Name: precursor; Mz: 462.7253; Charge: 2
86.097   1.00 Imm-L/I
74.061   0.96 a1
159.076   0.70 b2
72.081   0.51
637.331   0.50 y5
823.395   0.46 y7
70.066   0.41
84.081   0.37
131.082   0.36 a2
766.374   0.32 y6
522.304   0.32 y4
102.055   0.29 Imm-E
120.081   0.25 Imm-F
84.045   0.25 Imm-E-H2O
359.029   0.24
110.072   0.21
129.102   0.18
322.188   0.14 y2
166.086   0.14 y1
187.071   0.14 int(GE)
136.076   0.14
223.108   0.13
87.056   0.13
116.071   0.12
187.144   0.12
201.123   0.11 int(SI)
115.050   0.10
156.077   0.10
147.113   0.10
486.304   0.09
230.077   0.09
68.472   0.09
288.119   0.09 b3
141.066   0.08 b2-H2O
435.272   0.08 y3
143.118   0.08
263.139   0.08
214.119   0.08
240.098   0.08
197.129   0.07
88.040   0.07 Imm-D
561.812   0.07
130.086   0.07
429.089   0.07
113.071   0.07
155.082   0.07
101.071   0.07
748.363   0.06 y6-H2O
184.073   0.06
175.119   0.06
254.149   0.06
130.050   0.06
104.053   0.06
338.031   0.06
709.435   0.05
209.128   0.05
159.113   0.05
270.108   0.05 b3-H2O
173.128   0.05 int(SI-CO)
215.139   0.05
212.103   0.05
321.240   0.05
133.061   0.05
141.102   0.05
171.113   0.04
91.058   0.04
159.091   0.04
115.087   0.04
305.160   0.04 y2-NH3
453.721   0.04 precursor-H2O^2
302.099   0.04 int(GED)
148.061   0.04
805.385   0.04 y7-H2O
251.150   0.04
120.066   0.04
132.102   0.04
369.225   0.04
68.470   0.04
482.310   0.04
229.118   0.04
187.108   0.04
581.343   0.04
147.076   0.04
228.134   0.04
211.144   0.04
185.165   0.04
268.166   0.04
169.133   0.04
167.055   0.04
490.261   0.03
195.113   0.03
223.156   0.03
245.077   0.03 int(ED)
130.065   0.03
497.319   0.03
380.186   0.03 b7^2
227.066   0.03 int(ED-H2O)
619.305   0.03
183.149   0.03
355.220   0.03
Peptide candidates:
#1 TGEDSIRF, very high, 99%
Modifications: none; Molecular formula: C39H61N11O15; Explained intensity: 54%; Measured neutral mass: 923.436 Da; Specificity: one end was not made by the enzyme; Order not fixed by the main ion series: none

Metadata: The material is from Caenorhabditis elegans. Study of how proteasome loss changes ubiquitinated peptides in young adult Caenorhabditis elegans. Day-5 adult worms were fed control vector RNAi or rpn-6 RNAi, and diGly-modified peptides were enriched and quantified label-free. Worms lysed in urea, trypsin digested, diGly (K-ε-GG) antibody enrichment of Ub-peptides, C18 StageTip cleanup, label-free LC-MS/MS on Q Exactive Plus. Recorded for this sample: material: whole worms; genotype: wild type; time: day 5 of adulthood; extract: diGly (K-ε-GG) peptide enrichment; treatment: vector RNAi (control). The peptides come from proteins digested with trypsin. Acquired with HCD fragmentation.